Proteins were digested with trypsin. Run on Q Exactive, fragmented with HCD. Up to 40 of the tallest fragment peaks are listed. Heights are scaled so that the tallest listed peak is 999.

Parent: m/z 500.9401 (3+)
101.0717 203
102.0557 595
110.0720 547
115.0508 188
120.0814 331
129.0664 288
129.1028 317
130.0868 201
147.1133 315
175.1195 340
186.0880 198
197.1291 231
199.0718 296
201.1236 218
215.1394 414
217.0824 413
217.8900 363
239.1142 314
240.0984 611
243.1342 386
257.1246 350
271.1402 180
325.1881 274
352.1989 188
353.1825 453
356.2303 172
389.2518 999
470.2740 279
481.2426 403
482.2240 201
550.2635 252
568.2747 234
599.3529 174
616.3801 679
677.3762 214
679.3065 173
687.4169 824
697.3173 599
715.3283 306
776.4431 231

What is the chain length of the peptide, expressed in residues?
12 residues.

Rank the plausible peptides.
1. QQIESEVANLK(+114.04)K - 99%

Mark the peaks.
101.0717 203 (a1)
102.0557 595 (E immonium)
110.0720 547 (?)
115.0508 188 (?)
120.0814 331 (?)
129.0664 288 (?)
129.1028 317 (y1-H2O)
130.0868 201 (y1-NH3)
147.1133 315 (y1)
175.1195 340 (?)
186.0880 198 (int AN)
197.1291 231 (?)
199.0718 296 (int ES-H2O)
201.1236 218 (?)
215.1394 414 (int IE-CO)
217.0824 413 (int ES)
217.8900 363 (?)
239.1142 314 (b2-H2O)
240.0984 611 (b2-NH3)
243.1342 386 (int IE)
257.1246 350 (b2)
271.1402 180 (?)
325.1881 274 (?)
352.1989 188 (b3-H2O)
353.1825 453 (b3-NH3)
356.2303 172 (int LK(+114.04))
389.2518 999 (y2)
470.2740 279 (int NLK(+114.04))
481.2426 403 (b4-H2O)
482.2240 201 (b4-NH3)
550.2635 252 (?)
568.2747 234 (b5-H2O)
599.3529 174 (y4-NH3)
616.3801 679 (y4)
677.3762 214 (?)
679.3065 173 (?)
687.4169 824 (y5)
697.3173 599 (b6-H2O)
715.3283 306 (b6)
776.4431 231 (?)

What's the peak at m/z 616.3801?
m/z 616.3801: y4, the last 4 residues (NLKK), charge 1+.

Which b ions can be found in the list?
b2 and b6.

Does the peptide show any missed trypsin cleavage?
Count: 0.

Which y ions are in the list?
y1, y2, y4 and y5.